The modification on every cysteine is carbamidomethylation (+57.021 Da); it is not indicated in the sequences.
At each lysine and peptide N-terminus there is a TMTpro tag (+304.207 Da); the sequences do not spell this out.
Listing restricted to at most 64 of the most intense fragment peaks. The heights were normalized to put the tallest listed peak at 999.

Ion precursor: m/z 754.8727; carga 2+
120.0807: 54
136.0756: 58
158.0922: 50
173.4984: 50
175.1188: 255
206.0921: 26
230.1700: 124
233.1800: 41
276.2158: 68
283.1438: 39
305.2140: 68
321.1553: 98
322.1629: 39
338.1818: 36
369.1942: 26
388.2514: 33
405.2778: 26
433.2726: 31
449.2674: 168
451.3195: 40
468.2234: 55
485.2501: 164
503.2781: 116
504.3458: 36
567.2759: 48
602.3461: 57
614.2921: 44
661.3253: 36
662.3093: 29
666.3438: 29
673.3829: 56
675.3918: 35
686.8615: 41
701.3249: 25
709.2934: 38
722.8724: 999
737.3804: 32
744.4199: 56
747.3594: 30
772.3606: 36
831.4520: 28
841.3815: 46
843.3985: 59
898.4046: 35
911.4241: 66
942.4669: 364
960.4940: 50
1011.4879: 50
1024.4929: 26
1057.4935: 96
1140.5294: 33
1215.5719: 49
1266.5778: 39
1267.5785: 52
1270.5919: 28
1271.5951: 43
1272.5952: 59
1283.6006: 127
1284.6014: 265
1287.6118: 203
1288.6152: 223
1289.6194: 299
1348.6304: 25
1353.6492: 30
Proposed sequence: M[Oxidation]DVAASEFYR
Probability correct: 99%
Theoretical neutral mass: 1507.7302 Da
Mass error: +0.4 ppm
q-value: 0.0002
Observed mass: 1507.731 Da
Order taken from the database: none
What each peak is:
  120.08 imm(F)
  136.08 imm(Y)
  158.09 y1-NH3
  175.12 y1
  305.21 cleaved tag
  321.16 y2-NH3
  338.18 y2
  468.22 y3-NH3
  485.25 y3
  503.28 b2-CH4SO
  567.28 b2
  602.35 b3-CH4SO
  614.29 y4
  666.34 b3
  673.38 b4-CH4SO
  701.32 y5
  722.87 p-CH4SO²⁺
  737.38 b4
  744.42 b5-CH4SO
  772.36 y6
  831.45 b6-CH4SO
  843.40 y7
  942.47 y8
  960.49 b7-CH4SO
  1024.49 b7
  1057.49 y9

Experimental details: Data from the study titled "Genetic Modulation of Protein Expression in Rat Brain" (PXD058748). The biological source of the sample is Rattus norvegicus. Recorded for this sample: material: whole brain. Protease used: trypsin. Instrument used: Orbitrap Fusion. Fragmentation used: HCD.